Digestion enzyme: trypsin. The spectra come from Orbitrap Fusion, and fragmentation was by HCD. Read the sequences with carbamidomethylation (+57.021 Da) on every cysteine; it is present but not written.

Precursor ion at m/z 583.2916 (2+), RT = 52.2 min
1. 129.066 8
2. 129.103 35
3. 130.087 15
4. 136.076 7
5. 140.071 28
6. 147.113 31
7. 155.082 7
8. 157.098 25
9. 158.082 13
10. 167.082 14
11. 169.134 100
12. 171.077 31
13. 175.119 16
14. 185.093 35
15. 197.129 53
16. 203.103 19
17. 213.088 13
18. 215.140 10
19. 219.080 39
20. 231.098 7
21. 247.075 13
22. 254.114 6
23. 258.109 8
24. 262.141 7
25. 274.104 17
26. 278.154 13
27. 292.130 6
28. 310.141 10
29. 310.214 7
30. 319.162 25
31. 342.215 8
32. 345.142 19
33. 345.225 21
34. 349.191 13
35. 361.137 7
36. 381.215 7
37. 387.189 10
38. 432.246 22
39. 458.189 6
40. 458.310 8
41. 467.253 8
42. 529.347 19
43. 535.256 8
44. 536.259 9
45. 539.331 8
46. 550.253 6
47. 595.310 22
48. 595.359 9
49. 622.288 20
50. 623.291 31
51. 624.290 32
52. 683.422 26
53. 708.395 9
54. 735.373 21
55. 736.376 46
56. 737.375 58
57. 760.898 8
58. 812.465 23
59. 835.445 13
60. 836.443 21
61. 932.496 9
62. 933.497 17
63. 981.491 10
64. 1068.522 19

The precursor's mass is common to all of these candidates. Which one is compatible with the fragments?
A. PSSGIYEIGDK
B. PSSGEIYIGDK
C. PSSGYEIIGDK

B: PSSGEIYIGDK. b and y ion matches: 7 for A, 10 for B and 7 for C.

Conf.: near certain, 99%
Annotation:
- y(1)-H2O, 129.103
- y(1)-NH3, 130.087
- Y immonium, 136.076
- y(1), 147.113
- a(2), 157.098
- b(2)-H2O, 167.082
- b(2), 185.093
- b(3)-H2O, 254.114
- y(2), 262.141
- internal-SGE, 274.104
- y(3), 319.162
- internal-SSGE, 361.137
- internal-SGEI, 387.189
- y(4), 432.246
- b(5), 458.189
- y(5), 595.310
- y(6), 708.395
- y(9), 981.491
- y(10), 1068.522